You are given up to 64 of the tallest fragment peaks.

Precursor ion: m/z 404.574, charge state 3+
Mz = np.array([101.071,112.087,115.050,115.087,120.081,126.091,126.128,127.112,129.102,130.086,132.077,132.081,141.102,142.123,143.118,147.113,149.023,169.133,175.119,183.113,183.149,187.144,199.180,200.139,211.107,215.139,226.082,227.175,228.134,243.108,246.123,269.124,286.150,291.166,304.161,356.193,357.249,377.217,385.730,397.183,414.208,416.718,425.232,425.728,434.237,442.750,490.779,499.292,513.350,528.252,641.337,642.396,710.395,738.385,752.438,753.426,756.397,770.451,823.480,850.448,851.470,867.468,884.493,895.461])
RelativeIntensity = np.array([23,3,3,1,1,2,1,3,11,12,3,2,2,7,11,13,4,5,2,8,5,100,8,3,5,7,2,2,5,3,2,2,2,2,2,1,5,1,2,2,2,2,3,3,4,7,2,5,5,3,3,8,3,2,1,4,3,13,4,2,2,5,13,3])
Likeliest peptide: TLLNQERPIK (prob. 99%)
Mods: none
Chemical formula: C53H94N16O16
Calculated mass: 1210.7034 Da
Share of listed intensity explained: 72%
Bonds covered: 7 of 9
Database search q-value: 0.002
Observed mass: 1210.700 Da
Specificity: one end was not made by the enzyme
Residues whose order the peaks leave open: T1-L2, P8-I9
Fragment assignments:
a2 187.144
imm(Q) 101.071
y6 770.451
y7 884.493
y1 147.113
y1-NH3 130.086
y1-H2O 129.102
y5 642.396
int LL-CO 199.180
y7^2 442.750
b2 215.139
int LN 228.134
y4 513.350
y8^2 499.292
y7-NH3 867.468
y3 357.249
y7-NH3^2 434.237
y6-NH3 753.426
int NQ 243.108
int NQER 528.252
int LN-CO 200.139
imm(R-NH3) 112.087
int ER 286.150
int QER 414.208
int LL 227.175
y6^2 385.730
y8-NH3^2 490.779
y6-H2O 752.438
int LNQ 356.193
y6-NH3^2 377.217

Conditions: The sample analysed here came from Mus musculus. Sample details: strain: CD1; material: plasma; extract: heparin-bound fraction; health: normal pancreas. Digested with trypsin. Tandem mass spectra were obtained on Q Exactive.